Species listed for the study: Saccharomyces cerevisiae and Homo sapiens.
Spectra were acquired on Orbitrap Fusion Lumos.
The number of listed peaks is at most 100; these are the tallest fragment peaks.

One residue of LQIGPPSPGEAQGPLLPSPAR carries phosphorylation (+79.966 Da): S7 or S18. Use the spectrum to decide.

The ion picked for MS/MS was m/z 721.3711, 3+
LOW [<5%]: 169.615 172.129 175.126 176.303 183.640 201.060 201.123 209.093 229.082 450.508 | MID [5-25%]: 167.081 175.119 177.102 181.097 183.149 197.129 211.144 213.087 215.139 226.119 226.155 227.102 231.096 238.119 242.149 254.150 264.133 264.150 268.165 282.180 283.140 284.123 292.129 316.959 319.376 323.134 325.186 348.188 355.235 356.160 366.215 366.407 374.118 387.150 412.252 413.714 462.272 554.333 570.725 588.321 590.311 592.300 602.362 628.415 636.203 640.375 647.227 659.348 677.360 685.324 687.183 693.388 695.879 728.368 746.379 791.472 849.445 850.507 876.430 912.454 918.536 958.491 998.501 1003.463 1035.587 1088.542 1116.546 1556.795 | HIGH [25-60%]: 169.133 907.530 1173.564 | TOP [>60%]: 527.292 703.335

The modification must be on S7, not on S18, to fit y5 at 527.292, y8 at 850.507 and y9 at 907.530. The site turns out to be S7: LQIGPPS(+79.97)PGEAQGPLLPSPAR.

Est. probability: 0.99
Matched peaks: 527.292 (y5), 907.530 (y9), 242.149 (b2), 850.507 (y8), 268.165 (int. IGP), 175.119 (y1), 640.375 (y6), 1035.587 (y10), 958.491 (b10-H3PO4), 355.235 (b3), 283.140 (int. QGP), 412.252 (b4), 284.123 (int. PGE), 264.150 (y5^2)